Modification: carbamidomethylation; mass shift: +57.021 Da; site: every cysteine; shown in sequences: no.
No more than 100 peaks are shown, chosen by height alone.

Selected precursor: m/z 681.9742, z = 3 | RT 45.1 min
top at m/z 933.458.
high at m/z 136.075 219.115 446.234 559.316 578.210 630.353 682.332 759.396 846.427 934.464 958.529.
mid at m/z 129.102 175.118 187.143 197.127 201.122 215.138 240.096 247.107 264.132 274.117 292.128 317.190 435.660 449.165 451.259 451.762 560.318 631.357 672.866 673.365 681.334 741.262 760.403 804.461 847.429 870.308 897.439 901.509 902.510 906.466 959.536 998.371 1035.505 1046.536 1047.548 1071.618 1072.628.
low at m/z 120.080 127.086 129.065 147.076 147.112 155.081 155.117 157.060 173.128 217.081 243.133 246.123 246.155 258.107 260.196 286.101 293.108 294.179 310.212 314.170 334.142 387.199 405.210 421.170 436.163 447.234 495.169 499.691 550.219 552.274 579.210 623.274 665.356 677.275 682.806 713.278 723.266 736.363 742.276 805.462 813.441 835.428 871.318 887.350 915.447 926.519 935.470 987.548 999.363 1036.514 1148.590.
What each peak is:
y1+: 175.118
y2+: 246.155
y3+: 317.190
y4+: 446.234
y5+: 559.316
y6+: 630.353
y7+: 759.396
y8+: 846.427
y9+: 933.458
y10+: 1046.536
b2+: 247.107
b3+: 334.142
b4+: 449.165
b5+: 578.210
b6+: 741.262
b7+: 870.308
b8+: 998.371
y9-H2O+: 915.447
b6-CH4SO+: 677.275
b6-H2O+: 723.266
a2+: 219.115
a4+: 421.170
a6+: 713.278
LS-CO internal: 173.128
LS internal: 201.122
LE-CO internal: 215.138
SE internal: 217.081
EQ-H2O internal: 240.096
LE internal: 243.133
EQ internal: 258.107
EAL internal: 314.170
SDEY internal: 495.169
Y immonium: 136.075
y4+ isotope: 447.234
y5+ isotope: 560.318
b5+ isotope: 579.210
y6+ isotope: 631.357
y7+ isotope: 760.403
y8+ isotope: 847.429
b7+ isotope: 871.318
y9+ isotope: 934.464
y9+ 2nd isotope: 935.470
y10+ isotope: 1047.548
Potential peptides:
* M[+15.9949]VSDEYEQLSSEALEAAR (near certain)
Elemental formula: C84H134N22O35S
Precursor mass error: -4.6 ppm
Bonds covered: 16 of 17
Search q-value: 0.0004
Precursor neutral mass: 2042.901 Da
Peptide ends: one end was not made by the enzyme
Order taken from the database: M1-V2

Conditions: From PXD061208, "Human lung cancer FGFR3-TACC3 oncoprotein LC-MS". In terms of species, the sample is from Homo sapiens. RIPA lysis, anti-FLAG M2 bead immunoprecipitation, FASP trypsin digestion; nanoLC (C18, 60 min gradient) on Orbitrap Exploris 480 with FAIMS (-40/-60 V), DDA HCD, label-free. Sample conditions: strain: A549; material: cell lysate immunoprecipitate; extract: anti-FLAG immunoprecipitation. Enzyme: trypsin. Spectra from Orbitrap Exploris 480, fragmentation method HCD.